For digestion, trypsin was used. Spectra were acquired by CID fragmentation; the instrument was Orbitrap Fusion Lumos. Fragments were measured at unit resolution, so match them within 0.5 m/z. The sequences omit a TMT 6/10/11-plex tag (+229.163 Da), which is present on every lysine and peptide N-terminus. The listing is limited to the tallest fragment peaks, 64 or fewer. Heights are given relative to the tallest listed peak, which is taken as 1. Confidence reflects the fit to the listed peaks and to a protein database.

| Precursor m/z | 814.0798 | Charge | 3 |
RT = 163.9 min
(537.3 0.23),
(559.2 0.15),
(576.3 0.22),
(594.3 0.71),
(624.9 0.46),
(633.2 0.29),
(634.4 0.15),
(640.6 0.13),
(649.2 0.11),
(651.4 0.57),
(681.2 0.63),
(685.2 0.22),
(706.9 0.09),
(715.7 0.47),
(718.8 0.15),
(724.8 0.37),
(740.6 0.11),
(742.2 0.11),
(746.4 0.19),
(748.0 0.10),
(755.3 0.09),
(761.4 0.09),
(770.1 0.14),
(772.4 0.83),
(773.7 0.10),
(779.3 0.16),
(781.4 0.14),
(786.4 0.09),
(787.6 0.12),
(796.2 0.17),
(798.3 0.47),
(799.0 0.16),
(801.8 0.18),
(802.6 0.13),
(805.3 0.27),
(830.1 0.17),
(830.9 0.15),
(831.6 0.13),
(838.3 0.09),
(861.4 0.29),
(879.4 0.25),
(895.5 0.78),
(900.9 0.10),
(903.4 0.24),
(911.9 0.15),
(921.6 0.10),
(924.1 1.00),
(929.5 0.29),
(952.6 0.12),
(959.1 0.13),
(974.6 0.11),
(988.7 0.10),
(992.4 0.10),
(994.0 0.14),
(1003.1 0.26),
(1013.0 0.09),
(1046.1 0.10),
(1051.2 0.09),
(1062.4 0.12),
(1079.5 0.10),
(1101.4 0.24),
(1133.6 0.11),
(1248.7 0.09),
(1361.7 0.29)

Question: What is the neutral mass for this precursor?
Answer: Neutral mass: 2439.218 Da; formula: (m/z − 1.00728) × 3.

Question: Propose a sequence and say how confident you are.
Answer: TPEGSEVGDFLSLDLGGTNFR (near certain, 99%)

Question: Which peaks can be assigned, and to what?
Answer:
ion	m/z
y4	537.3
y5-H2O	576.3
y5	594.3
b10++	624.9
y6	651.4
b11++	681.2
b12-H2O++	715.7
b12++	724.8
y7-H2O	746.4
b13-H2O++	772.4
b13++	781.4
y8-H2O or y16-H2O++	861.4
y8	879.4
b15++	895.5
b16++	924.1
b7	929.5
b17++	952.6
y9	992.4
b18++	1003.1
y10	1079.5
b9	1101.4
b20++	1133.6
b10	1248.7
b11	1361.7

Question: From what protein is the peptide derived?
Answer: Hexokinase-4 (Gck, P52792), residues 65 to 85.